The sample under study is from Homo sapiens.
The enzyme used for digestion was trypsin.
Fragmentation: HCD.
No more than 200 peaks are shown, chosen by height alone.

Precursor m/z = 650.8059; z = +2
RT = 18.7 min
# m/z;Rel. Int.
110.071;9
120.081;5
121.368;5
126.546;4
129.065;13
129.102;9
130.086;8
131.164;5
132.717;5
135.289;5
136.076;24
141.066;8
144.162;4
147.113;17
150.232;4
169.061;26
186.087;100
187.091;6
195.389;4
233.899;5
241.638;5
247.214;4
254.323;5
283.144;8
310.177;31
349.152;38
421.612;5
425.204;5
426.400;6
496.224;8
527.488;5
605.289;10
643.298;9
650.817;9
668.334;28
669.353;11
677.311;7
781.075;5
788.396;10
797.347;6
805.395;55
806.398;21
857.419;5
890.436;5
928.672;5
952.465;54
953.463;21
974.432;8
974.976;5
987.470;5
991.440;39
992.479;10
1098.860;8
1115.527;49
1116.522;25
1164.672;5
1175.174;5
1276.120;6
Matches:
- GQYFHSRDYK (prob. 99%)
Modified residues: none; Molecular formula: C59H81N17O17; Calculated mass: 1299.5996 Da; Intensity explained: 71%; Backbone bonds with an ion: 7 of 9; Protein match: Flavin-containing monooxygenase 5 (FMO5, P49326); Organism: Homo sapiens; Neutral mass: 1299.597 Da; Residues the ladder does not order: G1-Q2, S6-R7
What each peak is: 110.071 (imm(H)), 120.081 (imm(F)), 129.102 (y1-H2O), 130.086 (y1-NH3), 136.076 (imm(Y)), 147.113 (y1), 169.061 (b2-NH3), 186.087 (b2), 187.091 (b2 13C), 310.177 (y2), 349.152 (b3), 425.204 (y3), 496.224 (b4), 668.334 (y5), 805.395 (y6), 806.398 (y6 13C), 952.465 (y7), 953.463 (y7 13C), 991.440 (b8), 1115.527 (y8), 1116.522 (y8 13C)